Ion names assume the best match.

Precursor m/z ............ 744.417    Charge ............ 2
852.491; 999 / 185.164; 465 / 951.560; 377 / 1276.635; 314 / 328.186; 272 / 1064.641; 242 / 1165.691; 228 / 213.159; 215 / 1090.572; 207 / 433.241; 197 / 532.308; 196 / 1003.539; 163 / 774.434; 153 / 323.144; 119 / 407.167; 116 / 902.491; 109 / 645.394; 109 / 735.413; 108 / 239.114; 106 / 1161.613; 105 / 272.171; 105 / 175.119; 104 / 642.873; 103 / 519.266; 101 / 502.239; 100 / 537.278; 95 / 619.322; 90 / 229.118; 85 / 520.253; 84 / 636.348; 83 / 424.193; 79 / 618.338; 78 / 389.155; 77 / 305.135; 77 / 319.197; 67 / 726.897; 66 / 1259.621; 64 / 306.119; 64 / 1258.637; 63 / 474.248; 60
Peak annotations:
m/z 175.119: y1 +R
m/z 272.171: y2 +P
m/z 852.491: y8
m/z 951.560: y9 +V
m/z 1064.641: y10 +I
m/z 1165.691: y11 +T
m/z 323.144: b3 +QGH
m/z 424.193: b4 +T
m/z 537.278: b5 +I
m/z 636.348: b6 +V
m/z 642.873: y12-H2O(2+)
m/z 305.135: b3-H2O
m/z 306.119: b3-NH3
m/z 407.167: b4-NH3
m/z 519.266: b5-H2O
m/z 520.253: b5-NH3
m/z 618.338: b6-H2O
m/z 619.322: b6-NH3
m/z 735.413: precursor-H2O(2+)
m/z 239.114: internal-HT
Peptide candidates:
* QGHTIVPSSPLVPR, high
Modified residues: none; Calculated mass: 1486.8256 Da; Explained intensity: 52%; Bond coverage: 6 of 13; Protein match: Alanine--tRNA ligase (alaS, Q5LRU1); Location: 18-31
Probable co-eluting peptide: VLDASTQEIVNTAK, 2+, precursor 744.89. Ions: b2 213.159, y3 319.197, b3 328.186, y4 433.241, y5 532.308, y6 645.394, y7 774.434, y8 902.491, y9 1003.539, y10 1090.572, y11 1161.613, y12 1276.635

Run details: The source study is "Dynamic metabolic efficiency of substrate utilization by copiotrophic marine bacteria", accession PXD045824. Species listed for the study: Alteromonas macleodii and Ruegeria pomeroyi DSS-3. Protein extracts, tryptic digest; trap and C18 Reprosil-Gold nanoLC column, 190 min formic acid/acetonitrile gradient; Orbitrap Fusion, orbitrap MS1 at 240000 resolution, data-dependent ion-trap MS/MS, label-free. Recorded for this sample: strain: DSS-3; material: cells; medium: acetate. The proteins had been digested by trypsin. Data were collected on Orbitrap Fusion.